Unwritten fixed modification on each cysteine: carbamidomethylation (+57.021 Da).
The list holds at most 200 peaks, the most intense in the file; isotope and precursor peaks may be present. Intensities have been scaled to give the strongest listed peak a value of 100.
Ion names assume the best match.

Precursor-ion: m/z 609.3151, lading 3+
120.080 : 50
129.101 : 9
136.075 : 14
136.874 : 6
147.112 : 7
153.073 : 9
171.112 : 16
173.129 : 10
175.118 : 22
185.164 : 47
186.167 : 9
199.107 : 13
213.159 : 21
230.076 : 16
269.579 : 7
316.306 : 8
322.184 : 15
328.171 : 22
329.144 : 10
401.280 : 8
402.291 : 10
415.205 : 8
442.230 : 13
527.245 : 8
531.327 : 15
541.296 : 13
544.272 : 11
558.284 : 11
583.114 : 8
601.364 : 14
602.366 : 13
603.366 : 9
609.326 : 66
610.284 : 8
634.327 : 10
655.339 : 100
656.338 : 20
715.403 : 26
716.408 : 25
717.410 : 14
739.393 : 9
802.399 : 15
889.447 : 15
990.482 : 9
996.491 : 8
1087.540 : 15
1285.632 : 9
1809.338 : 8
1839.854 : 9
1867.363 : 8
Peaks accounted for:
655.339 y6
120.080 imm F
185.164 a2
328.171 y6^2+
213.159 b2
656.338 y6 M+1
171.112 int(PT-28)
230.076 int(DGG)
1087.540 y10
889.447 y8
802.399 y7
199.107 int(PT)
541.296 b6
442.230 b5
544.272 y10^2+
558.284 y5
329.144 int(VDGG)
990.482 y9
1285.632 y12
129.101 y1-18
186.167 a2 M+1
739.393 b8
147.112 y1
Candidate: IVDGGVPTPTSFPPDAQK
Confidence: secure, 99%
Mods: none
Chemical formula: C82H128N20O27
Calculated monoisotopic mass: 1824.9258 Da
Precursor mass error: -1.3 ppm
Matched intensity: 56%
Bond coverage: 10 of 17
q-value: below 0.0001
From protein: Transcription factor unc-37 (unc-37, O02482)
Residues: 288-305
Observed mass: 1824.923 Da
Residues the ladder does not order: I1-V2, D3-G5, P7-T8, P14-Q17

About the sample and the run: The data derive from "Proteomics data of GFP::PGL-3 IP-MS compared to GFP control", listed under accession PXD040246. The sample was obtained from Caenorhabditis elegans. Experimental condition: material: embryos; treatment: heat stress (26 °C); extract: GFP-Trap immunoprecipitation. Protease used: trypsin. These are HCD spectra acquired on Orbitrap Exploris 480.